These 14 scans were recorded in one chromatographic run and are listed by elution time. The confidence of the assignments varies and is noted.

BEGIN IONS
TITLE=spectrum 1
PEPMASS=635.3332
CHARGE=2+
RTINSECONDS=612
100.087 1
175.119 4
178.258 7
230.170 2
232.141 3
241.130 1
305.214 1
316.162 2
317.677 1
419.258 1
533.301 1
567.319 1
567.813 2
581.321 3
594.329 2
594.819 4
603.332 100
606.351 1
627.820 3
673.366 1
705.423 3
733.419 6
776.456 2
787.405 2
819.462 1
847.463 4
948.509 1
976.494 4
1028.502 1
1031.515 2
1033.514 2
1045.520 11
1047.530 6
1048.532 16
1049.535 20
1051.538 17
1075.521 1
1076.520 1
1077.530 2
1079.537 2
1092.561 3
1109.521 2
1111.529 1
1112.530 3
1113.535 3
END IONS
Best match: [TMTpro]-NNTVNTM[Oxidation]R
Conf.: fairly confident
Alternatives: none close
Modified residues: a TMTpro tag on the N-terminus and oxidation on M7
Explained intensity: 50%
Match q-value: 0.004
Precursor neutral mass: 1268.652 Da
Matched peaks: 175.119 (y1); 305.214 (tag ion); 419.258 (b1); 533.301 (b2); 603.332 (parent-64^2+); 606.351 (a3); 673.366 (y6-64); 705.423 (a4); 733.419 (b4); 787.405 (y7-64); 819.462 (a5); 847.463 (b5); 948.509 (b6); 1077.530 (b7-18)

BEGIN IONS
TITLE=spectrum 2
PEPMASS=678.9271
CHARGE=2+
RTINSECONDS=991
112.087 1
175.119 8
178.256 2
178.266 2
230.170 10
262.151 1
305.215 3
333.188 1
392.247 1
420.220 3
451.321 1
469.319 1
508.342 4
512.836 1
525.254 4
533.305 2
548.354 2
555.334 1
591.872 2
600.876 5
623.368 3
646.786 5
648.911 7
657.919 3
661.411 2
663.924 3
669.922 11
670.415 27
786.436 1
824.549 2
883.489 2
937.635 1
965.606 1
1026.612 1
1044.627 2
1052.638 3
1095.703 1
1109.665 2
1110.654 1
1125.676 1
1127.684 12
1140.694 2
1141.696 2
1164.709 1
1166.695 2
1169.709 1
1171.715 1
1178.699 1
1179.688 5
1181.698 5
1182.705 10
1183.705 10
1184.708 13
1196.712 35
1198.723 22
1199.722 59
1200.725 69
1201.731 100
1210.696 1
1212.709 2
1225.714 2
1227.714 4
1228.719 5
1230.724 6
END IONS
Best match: [TMTpro]-SK[TMTpro]ISASR
Conf.: fairly confident
Alternatives: none close
Modified residues: a TMTpro tag on the N-terminus and a TMTpro tag on K2
Explained intensity: 14%
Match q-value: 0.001
Protein: Troponin I, cardiac muscle (Tnni3, P48787)
Organism: Mus musculus
Precursor neutral mass: 1355.840 Da
Matched peaks: 112.087 (imm. R-17); 175.119 (y1); 262.151 (y2); 305.215 (tag ion); 333.188 (y3); 392.247 (b1); 420.220 (y4); 512.836 (b4^2+); 533.305 (y5); 548.354 (b5^2+); 591.872 (b6^2+); 669.922 (parent-18^2+); 670.415 (parent-17^2+); 824.549 (b2); 937.635 (b3); 965.606 (y6); 1095.703 (b5)

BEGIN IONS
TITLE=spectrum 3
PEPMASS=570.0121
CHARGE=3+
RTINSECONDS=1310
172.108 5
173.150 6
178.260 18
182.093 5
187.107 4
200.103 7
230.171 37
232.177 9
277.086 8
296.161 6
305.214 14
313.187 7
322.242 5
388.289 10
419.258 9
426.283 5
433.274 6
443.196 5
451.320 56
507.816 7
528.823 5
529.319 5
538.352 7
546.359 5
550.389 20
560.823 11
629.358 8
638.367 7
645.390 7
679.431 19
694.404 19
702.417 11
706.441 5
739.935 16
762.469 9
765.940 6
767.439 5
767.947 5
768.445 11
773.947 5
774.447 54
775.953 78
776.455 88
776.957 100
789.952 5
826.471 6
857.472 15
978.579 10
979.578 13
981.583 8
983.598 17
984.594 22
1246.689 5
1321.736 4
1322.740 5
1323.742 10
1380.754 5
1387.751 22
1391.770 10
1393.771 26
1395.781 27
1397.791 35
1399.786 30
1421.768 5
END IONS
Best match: [TMTpro]-NK[TMTpro]YGGEK[TMTpro]
Conf.: fairly confident
Alternatives: none close
Modified residues: a TMTpro tag on the N-terminus, a TMTpro tag on K2 and a TMTpro tag on K7
Explained intensity: 14%
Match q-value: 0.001
Protein: Myomesin 2 (Myom2, Q14BI5)
Organism: Mus musculus
Precursor neutral mass: 1707.014 Da
Matched peaks: 305.214 (tag ion); 419.258 (b1); 426.283 (b2^2+); 451.320 (y1); 507.816 (b3^2+); 629.358 (b6^2+); 645.390 (y6^2+); 694.404 (y4); 857.472 (y5)

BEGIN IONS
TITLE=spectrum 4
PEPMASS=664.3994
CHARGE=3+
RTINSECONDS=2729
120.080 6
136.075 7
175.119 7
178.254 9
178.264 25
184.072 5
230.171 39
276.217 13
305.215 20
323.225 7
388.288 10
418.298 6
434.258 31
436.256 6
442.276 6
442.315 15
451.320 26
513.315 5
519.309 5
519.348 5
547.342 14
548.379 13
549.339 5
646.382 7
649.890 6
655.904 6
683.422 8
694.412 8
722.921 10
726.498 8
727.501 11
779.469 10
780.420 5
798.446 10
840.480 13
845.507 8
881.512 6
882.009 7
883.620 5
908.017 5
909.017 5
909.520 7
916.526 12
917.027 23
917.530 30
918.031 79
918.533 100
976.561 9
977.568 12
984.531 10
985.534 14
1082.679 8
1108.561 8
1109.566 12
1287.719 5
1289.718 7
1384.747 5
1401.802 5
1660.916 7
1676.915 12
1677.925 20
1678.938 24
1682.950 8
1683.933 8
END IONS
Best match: [TMTpro]-EIFGGNADK[TMTpro]K[TMTpro]
Conf.: confident
Alternatives: none close
Modified residues: a TMTpro tag on the N-terminus, a TMTpro tag on K9 and a TMTpro tag on K10
Explained intensity: 19%
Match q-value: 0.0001
Protein: Myoferlin (Myof, Q69ZN7)
Organism: Mus musculus
Precursor neutral mass: 1990.176 Da
Matched peaks: 120.080 (imm. F); 305.215 (tag ion); 434.258 (b1); 442.315 (y2^2+); 451.320 (y1); 519.348 (a2); 547.342 (b2); 694.412 (b3); 722.921 (y8^2+); 779.469 (y9^2+); 883.620 (y2); 1108.561 (b8)

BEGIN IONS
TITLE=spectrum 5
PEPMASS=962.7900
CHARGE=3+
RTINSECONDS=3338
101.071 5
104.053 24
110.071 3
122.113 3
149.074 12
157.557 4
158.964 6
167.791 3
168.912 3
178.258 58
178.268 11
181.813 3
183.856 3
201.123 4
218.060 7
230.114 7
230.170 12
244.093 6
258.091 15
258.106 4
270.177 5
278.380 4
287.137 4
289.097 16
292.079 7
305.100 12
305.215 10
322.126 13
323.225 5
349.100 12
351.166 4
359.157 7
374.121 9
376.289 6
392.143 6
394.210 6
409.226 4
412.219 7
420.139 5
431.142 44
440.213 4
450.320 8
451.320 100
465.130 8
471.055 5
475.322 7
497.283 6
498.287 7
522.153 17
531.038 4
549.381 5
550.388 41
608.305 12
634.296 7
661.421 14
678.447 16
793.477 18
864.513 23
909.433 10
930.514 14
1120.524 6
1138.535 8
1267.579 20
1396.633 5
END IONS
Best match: [Acetyl]-MMC[Carbamidomethyl]GAPSATM[Oxidation]PATAETQEVADQVK[TMTpro]
Conf.: fairly confident
Alternatives: none close
Modified residues: acetylation on the N-terminus, carbamidomethylation on C3, oxidation on M10 and a TMTpro tag on K24
Explained intensity: 44%
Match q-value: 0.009
Protein: Cystatin-B (Cstb, Q62426)
Organism: Mus musculus
Precursor neutral mass: 2885.348 Da
Matched peaks: 101.071 (imm. Q); 104.053 (imm. M); 289.097 (int. C[Carbamidomethyl]GA); 305.100 (b2); 305.215 (tag ion); 349.100 (int. MC[Carbamidomethyl]G); 359.157 (int. ETQ); 420.139 (int. MC[Carbamidomethyl]GA); 451.320 (y1); 465.130 (b3); 522.153 (b4); 550.388 (y2); 661.421 (y3-17); 678.447 (y3); 793.477 (y4); 864.513 (y5)

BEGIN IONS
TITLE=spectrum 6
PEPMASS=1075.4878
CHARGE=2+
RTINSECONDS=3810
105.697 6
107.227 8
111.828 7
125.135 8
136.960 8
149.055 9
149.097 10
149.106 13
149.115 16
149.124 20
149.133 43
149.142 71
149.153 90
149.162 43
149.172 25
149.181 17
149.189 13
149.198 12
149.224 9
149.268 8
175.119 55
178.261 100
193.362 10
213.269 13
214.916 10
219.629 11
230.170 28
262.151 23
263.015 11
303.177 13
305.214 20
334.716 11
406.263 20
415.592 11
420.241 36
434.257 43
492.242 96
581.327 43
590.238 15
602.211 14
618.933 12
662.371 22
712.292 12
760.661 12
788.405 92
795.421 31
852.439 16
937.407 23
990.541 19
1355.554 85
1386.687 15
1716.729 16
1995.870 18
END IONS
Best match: [TMTpro]-EFVDGMTELGC[Carbamidomethyl]DSTER
Conf.: fairly confident
Alternatives: none close
Modified residues: a TMTpro tag on the N-terminus and carbamidomethylation on C11
Explained intensity: 33%
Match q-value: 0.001
Protein: DCN1-like protein 2 (Dcun1d2, Q8BZJ7)
Organism: Mus musculus
Precursor neutral mass: 2148.961 Da
Matched peaks: 175.119 (y1); 305.214 (tag ion); 406.263 (a1); 434.257 (b1); 492.242 (y4); 581.327 (b2); 590.238 (y5-17); 795.421 (b4); 852.439 (b5); 937.407 (y8); 1355.554 (y12); 1716.729 (y15)

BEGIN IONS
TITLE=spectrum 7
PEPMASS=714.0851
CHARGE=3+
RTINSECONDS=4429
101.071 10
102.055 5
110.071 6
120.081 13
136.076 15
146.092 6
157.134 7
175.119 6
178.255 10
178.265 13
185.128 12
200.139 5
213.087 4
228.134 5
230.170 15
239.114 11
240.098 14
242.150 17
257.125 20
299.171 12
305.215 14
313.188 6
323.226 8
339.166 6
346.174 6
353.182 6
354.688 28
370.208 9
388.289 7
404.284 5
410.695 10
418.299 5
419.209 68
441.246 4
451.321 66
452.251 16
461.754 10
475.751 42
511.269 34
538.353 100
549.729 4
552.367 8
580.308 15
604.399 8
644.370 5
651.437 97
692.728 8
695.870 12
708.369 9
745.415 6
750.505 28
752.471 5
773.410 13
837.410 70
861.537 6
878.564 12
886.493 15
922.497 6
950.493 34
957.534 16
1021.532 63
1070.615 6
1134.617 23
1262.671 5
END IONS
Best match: [TMTpro]-M[Oxidation]QQEIALQQVLSK[TMTpro]
Conf.: confident
Alternatives: none close
Modified residues: a TMTpro tag on the N-terminus, oxidation on M1 and a TMTpro tag on K13
Explained intensity: 64%
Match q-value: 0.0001
Protein: Mitochondrial calcium uniporter regulator 1 (Mcur1, Q9CXD6)
Organism: Mus musculus
Precursor neutral mass: 2139.233 Da
Matched peaks: 101.071 (imm. Q); 102.055 (imm. E); 157.134 (int. IA-28); 185.128 (int. IA); 200.139 (int. QV-28); 228.134 (int. QV); 242.150 (int. LQ); 257.125 (int. QQ); 305.215 (tag ion); 313.188 (int. ALQ); 370.208 (int. LQQ); 441.246 (int. ALQQ); 451.321 (y1); 452.251 (b1); 538.353 (y2); 580.308 (b2); 644.370 (b3-64); 651.437 (y3); 708.369 (b3); 750.505 (y4); 773.410 (b4-64); 837.410 (b4); 861.537 (y5-17); 878.564 (y5); 886.493 (b5-64); 922.497 (a5); 950.493 (b5); 957.534 (b6-64); 1021.532 (b6); 1070.615 (parent^2+); 1134.617 (b7); 1262.671 (b8)

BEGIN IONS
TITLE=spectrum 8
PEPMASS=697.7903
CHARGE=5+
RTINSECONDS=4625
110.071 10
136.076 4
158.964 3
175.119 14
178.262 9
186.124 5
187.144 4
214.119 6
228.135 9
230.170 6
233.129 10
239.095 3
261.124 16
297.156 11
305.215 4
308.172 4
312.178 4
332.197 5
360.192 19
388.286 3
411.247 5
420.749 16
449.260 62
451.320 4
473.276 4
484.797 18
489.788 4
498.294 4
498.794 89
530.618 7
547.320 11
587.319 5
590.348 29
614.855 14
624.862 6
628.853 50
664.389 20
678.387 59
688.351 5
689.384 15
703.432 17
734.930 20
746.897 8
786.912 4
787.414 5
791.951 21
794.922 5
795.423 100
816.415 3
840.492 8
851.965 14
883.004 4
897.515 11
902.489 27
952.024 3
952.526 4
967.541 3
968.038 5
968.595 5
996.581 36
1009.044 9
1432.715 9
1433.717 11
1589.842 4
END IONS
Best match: [TMTpro]-GIDIHGVPYVINVTLPDEK[TMTpro]QNYVHR
Conf.: confident
Alternatives: none close
Modified residues: a TMTpro tag on the N-terminus and a TMTpro tag on K19
Explained intensity: 84%
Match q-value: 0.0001
Protein: ATP-dependent RNA helicase DDX1 (Ddx1, Q91VR5)
Organism: Mus musculus
Precursor neutral mass: 3483.915 Da
Matched peaks: 110.071 (imm. H); 136.076 (imm. Y); 175.119 (y1); 186.124 (int. NV-28); 214.119 (int. NV); 228.135 (int. IN); 233.129 (int. PY-28); 261.124 (int. PY); 305.215 (tag ion); 308.172 (int. IHG); 312.178 (y2); 360.192 (int. VPY); 411.247 (y3); 420.749 (b5^2+); 449.260 (b6^2+); 473.276 (int. PYVI); 489.788 (b7-18^2+); 498.794 (b7^2+); 530.618 (y10^3+); 547.320 (b8^2+); 587.319 (int. PYVIN); 590.348 (b3); 624.862 (y7^2+); 628.853 (b9^2+); 678.387 (b10^2+); 688.351 (y5); 689.384 (y8^2+); 703.432 (b4); 734.930 (b11^2+); 746.897 (y9^2+); 786.912 (y10-17^2+); 787.414 (y10-17^2+ isotope); 791.951 (b12^2+); 795.423 (y10^2+); 816.415 (y6); 840.492 (b5); 851.965 (y11^2+); 883.004 (b14-18^2+); 897.515 (b6); 902.489 (y12^2+); 952.024 (y13^2+); 952.526 (y13^2+ isotope); 996.581 (b7); 1009.044 (y14^2+); 1589.842 (y10)

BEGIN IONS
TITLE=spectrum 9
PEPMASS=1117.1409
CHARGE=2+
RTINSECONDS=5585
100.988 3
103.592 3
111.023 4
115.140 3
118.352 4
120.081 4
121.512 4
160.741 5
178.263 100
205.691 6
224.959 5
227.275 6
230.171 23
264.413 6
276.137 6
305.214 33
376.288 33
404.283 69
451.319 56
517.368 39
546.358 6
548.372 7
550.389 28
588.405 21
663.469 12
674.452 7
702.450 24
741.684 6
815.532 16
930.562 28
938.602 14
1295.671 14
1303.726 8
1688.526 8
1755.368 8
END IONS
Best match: [TMTpro]-VIANLDYSDFQIVK[TMTpro]
Conf.: confident
Alternatives: none close
Modified residues: a TMTpro tag on the N-terminus and a TMTpro tag on K14
Explained intensity: 67%
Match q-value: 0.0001
Protein: Acylphosphatase-1 (Acyp1, P56376)
Organism: Mus musculus
Precursor neutral mass: 2232.267 Da
Matched peaks: 120.081 (imm. F); 276.137 (int. FQ); 305.214 (tag ion); 376.288 (a1); 404.283 (b1); 451.319 (y1); 517.368 (b2); 550.389 (y2); 588.405 (b3); 663.469 (y3); 674.452 (a4); 702.450 (b4); 815.532 (b5); 930.562 (b6); 938.602 (y5); 1295.671 (b9); 1303.726 (y8)

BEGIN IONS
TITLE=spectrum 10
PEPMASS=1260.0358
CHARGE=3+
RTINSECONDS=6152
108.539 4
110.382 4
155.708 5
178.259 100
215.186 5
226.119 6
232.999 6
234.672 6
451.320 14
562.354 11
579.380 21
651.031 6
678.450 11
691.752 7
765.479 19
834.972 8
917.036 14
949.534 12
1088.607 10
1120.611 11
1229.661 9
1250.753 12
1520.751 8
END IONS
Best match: [TMTpro]-AGLSLK[TMTpro]DM[Oxidation]DLIDVNEAFAPQFLSVQK[TMTpro]
Conf.: tentative
Alternatives: none close
Precursor neutral mass: 3777.086 Da
Matched peaks: 451.320 (y1); 562.354 (y2-17); 579.380 (y2); 678.450 (y3); 765.479 (y4); 834.972 (b10^2+); 1250.753 (y8)

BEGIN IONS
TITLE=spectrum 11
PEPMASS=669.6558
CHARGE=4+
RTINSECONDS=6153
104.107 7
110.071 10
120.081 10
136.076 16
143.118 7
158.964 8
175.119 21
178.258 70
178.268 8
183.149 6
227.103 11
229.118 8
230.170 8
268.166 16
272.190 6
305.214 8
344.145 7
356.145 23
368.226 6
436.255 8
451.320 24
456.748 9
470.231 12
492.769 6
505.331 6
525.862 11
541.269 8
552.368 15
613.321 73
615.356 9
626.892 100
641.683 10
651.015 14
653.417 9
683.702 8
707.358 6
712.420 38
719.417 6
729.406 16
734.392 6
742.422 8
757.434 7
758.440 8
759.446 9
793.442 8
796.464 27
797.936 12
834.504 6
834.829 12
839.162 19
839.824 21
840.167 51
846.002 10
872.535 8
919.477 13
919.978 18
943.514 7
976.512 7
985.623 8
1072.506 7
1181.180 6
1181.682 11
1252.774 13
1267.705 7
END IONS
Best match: [TMTpro]-SLLK[TMTpro]EEDPAVLISEVLRR
Conf.: confident
Alternatives: none close
Modified residues: a TMTpro tag on the N-terminus and a TMTpro tag on K4
Explained intensity: 31%
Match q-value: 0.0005
Protein: Mitochondrial fission regulator 1-like (Mtfr1l, Q9CWE0)
Organism: Mus musculus
Precursor neutral mass: 2674.594 Da
Matched peaks: 175.119 (y1); 268.166 (int. PAV); 272.190 (y4^2+); 305.214 (tag ion); 505.331 (b2); 525.862 (b4^2+); 626.892 (y11^2+); 712.420 (b7^2+); 742.422 (y6-17); 759.446 (y6); 796.464 (b9^2+); 834.504 (b17^3+); 846.002 (b10^2+); 872.535 (y7); 985.623 (y8); 1252.774 (y11)

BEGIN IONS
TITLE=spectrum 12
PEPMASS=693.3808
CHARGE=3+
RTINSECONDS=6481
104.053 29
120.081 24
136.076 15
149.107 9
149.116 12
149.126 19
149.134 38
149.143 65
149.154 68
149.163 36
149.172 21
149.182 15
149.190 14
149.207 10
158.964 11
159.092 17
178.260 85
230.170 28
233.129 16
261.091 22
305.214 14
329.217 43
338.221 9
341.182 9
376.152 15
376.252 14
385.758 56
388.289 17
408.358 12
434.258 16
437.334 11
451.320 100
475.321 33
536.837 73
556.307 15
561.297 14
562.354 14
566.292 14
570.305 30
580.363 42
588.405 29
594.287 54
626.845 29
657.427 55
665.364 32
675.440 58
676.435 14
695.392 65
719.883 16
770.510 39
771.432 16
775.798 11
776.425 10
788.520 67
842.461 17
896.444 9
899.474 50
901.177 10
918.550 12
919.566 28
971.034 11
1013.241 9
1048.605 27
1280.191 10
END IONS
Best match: [TMTpro]-AVISLMEMGFDEK[TMTpro]
Conf.: confident
Alternatives: none close
Modified residues: a TMTpro tag on the N-terminus and a TMTpro tag on K13
Explained intensity: 39%
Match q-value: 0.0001
Protein: Ubiquitin-associated domain-containing protein 1 (Ubac1, Q8VDI7)
Organism: Mus musculus
Precursor neutral mass: 2077.121 Da
Matched peaks: 104.053 (imm. M); 120.081 (imm. F); 305.214 (tag ion); 376.252 (b1); 451.320 (y1); 475.321 (b2); 562.354 (y2-18); 580.363 (y2); 588.405 (b3); 657.427 (b4-18); 675.440 (b4); 695.392 (y3); 770.510 (b5-18); 788.520 (b5); 842.461 (y4); 899.474 (y5); 919.566 (b6); 1048.605 (b7)

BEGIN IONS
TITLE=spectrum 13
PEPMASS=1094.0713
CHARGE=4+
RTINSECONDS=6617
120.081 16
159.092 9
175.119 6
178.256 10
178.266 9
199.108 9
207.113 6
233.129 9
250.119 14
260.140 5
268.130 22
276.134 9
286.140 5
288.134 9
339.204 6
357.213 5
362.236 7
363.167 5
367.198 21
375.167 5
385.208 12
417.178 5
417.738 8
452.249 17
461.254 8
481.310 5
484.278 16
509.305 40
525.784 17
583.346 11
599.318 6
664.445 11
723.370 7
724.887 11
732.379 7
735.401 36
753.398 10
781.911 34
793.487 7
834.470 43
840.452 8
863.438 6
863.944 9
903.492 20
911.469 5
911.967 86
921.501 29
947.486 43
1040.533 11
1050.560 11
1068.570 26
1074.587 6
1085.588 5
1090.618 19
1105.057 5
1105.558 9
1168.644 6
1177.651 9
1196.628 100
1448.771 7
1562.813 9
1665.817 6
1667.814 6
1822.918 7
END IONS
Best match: [TMTpro]-GFPEVSFQPTSVVVVTWESVAPYGGPSSSPAEEGK[TMTpro]R
Conf.: confident
Alternatives: none close
Modified residues: a TMTpro tag on the N-terminus and a TMTpro tag on K35
Explained intensity: 80%
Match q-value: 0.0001
Protein: Nidogen-1 (Nid1, P10493)
Organism: Mus musculus
Precursor neutral mass: 4372.256 Da
Matched peaks: 120.081 (imm. F); 159.092 (imm. W); 175.119 (y1); 199.108 (int. PT); 260.140 (int. TW-28); 268.130 (int. PTS-18); 276.134 (int. FQ); 286.140 (int. PTS); 288.134 (int. TW); 362.236 (b1); 363.167 (int. SFQ); 375.167 (int. PYGG); 385.208 (int. PTSV); 417.178 (int. TWE); 481.310 (a2); 484.278 (int. PTSVV); 509.305 (b2); 583.346 (int. PTSVVV); 664.445 (y3); 724.887 (y11^2+); 735.401 (b4); 753.398 (y12^2+); 781.911 (y13^2+); 793.487 (y4); 834.470 (b5); 863.438 (y14^2+); 863.944 (y14^2+ isotope); 903.492 (b6-18); 911.967 (y15^2+); 921.501 (b6); 947.486 (y16^2+); 1040.533 (y18^2+); 1050.560 (b7-18); 1068.570 (b7); 1090.618 (y7); 1105.057 (y19^2+); 1105.558 (y19^2+ isotope); 1177.651 (y8); 1196.628 (b8); 1448.771 (y11); 1562.813 (y13); 1822.918 (y15)

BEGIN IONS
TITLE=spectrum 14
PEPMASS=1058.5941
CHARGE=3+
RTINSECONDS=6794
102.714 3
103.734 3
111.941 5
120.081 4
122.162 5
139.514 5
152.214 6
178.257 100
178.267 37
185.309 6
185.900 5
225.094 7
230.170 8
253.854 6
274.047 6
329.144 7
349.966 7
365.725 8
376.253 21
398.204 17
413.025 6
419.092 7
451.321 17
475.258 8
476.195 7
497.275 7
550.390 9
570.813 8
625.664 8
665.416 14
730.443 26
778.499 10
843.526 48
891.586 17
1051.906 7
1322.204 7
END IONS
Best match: [TMTpro]-APSVALPTAQVSTDSGYFSVLLDVK[TMTpro]
Conf.: fairly confident
Alternatives: none close
Modified residues: a TMTpro tag on the N-terminus and a TMTpro tag on K25
Explained intensity: 40%
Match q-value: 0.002
Protein: Heat shock protein beta-6 (Hspb6, Q5EBG6)
Organism: Mus musculus
Precursor neutral mass: 3172.760 Da
Matched peaks: 120.081 (imm. F); 376.253 (b1); 398.204 (int. PTAQ); 451.321 (y1); 497.275 (int. PTAQV); 550.390 (y2); 665.416 (y3); 730.443 (b5); 778.499 (y4); 843.526 (b6); 891.586 (y5)

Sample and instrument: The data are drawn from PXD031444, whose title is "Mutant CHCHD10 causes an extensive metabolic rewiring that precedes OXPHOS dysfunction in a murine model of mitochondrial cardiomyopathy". The sample was taken from Mus musculus. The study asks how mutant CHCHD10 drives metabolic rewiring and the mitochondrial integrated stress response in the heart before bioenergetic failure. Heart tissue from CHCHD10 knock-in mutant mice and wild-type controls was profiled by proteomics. The sample: material: heart. The protease here was trypsin. Measured on Orbitrap Fusion Lumos (HCD).